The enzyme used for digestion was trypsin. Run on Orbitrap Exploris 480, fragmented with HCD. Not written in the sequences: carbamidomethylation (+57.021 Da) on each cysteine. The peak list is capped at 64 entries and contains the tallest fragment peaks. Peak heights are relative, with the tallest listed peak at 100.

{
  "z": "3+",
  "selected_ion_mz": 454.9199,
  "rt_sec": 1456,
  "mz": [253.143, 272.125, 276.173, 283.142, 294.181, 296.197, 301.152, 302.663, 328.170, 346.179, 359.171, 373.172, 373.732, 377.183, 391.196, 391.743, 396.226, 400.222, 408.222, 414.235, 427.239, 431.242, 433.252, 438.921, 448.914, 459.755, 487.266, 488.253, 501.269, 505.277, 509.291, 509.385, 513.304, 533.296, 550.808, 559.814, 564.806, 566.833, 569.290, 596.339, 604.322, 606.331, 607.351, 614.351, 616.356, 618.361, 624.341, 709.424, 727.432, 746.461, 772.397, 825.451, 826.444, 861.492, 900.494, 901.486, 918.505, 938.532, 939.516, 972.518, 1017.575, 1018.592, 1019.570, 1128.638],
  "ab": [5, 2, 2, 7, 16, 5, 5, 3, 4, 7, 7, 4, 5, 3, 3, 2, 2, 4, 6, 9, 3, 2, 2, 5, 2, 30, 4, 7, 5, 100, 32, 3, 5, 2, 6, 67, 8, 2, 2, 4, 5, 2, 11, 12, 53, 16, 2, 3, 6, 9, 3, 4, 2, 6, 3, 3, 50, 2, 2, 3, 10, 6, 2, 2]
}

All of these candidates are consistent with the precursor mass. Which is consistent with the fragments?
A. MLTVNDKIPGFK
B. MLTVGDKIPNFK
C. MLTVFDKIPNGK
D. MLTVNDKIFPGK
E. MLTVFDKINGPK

B = MLTVGDKIPNFK.

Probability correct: 99%
Matched peaks: 505.277 (y4) | 559.814 (y10++) | 616.356 (y11++) | 918.505 (y8) | 509.291 (y9++) | 459.755 (y8++) | 294.181 (y2) | 618.361 (y5) | 607.351 (y11-H2O++) | 1017.575 (y9) | 414.235 (int GDKI) | 746.461 (y6) | 359.171 (int PNF) | 488.253 (y4-NH3) | 346.179 (b3) | 550.808 (y10-H2O++) | 408.222 (y3) | 373.732 (y6++) | 301.152 (int GDK) | 253.143 (y4++) | 328.170 (b3-H2O) | 487.266 (y4-H2O) | 400.222 (int VGDK) | 373.172 (int TVGD) | 900.494 (y8-H2O) | 427.239 (b4-H2O) | 901.486 (y8-NH3) | 391.196 (y3-NH3) | 272.125 (int VGD) | 448.914 (precursor-H2O+++) | 431.242 (y7++) | 276.173 (y2-H2O)